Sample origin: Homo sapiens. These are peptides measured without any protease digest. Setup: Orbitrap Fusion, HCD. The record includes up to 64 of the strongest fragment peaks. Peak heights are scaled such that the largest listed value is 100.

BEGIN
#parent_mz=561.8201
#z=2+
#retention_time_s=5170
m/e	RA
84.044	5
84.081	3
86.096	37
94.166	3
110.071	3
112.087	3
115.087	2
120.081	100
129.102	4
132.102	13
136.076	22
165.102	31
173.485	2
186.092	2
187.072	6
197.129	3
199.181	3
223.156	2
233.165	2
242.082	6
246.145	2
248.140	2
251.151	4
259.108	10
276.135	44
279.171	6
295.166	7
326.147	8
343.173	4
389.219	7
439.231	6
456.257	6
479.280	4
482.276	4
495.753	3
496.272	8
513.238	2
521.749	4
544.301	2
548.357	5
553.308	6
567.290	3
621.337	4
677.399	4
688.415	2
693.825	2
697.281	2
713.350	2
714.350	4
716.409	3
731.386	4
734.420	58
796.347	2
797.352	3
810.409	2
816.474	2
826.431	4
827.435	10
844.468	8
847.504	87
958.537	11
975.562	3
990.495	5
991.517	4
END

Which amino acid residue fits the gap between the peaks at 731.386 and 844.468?
Taking the difference yields 113.082, in agreement with leucine or isoleucine (L/I), residue mass 113.084.

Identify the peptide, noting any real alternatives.
FQIGERIFL [confident, 99%]

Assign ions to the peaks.
- 84.044: imm. E-H2O
- 86.096: imm. L/I
- 112.087: imm. R-NH3
- 120.081: imm. F
- 132.102: y1
- 187.072: int(GE)
- 248.140: a2
- 259.108: b2-NH3
- 276.135: b2
- 279.171: y2
- 343.173: int(GER)
- 389.219: b3
- 456.257: int(IGER)
- 479.280: y8-H2O++
- 496.272: b8++
- 548.357: y4
- 553.308: prec-NH3++
- 677.399: y5
- 716.409: y6-H2O
- 731.386: b6
- 734.420: y6
- 816.474: a7
- 827.435: b7-NH3
- 844.468: b7
- 847.504: y7
- 958.537: y8-NH3
- 975.562: y8